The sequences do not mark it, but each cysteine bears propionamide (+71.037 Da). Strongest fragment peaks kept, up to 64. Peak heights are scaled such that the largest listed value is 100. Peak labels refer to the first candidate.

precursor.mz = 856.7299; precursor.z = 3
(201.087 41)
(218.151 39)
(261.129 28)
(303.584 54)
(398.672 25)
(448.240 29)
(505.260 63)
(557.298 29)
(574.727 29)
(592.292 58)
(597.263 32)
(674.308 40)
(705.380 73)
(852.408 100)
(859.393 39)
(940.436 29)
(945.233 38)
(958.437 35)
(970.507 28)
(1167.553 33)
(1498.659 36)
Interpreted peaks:
218.15	y2
448.24	y4
505.26	y5
592.29	y6
705.38	y7
852.41	y8
201.09	b2
674.31	b7
859.39	b9
958.44	b10
940.44	b10-H2O
261.13	IM(+15.99) internal
Putative IDs:
1. AETSDVANAVLDGADCIM(+15.99)LSGETAK 90%
Theoretical neutral mass: 2567.1731 Da
Error: -2.0 ppm
Matched intensity: 65%
Backbone bonds with an ion: 10 of 24
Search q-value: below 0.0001
Organism: Bos taurus
Residues the ladder does not order: A1-E2, T3-A7, N8-A9, L11-I17, E22-T23, A24-K25

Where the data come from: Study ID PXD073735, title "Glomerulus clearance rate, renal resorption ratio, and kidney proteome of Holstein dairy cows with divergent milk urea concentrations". Source organism: Bos taurus. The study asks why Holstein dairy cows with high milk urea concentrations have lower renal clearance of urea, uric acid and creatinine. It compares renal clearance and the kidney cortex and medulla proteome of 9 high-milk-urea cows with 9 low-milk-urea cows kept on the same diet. Recorded for this sample: strain: German Holstein; material: kidney cortex and medulla; medium: total mixed ration, 15% crude protein. Peptides were generated by digestion with trypsin. The mass spectrometer was Q Exactive HF.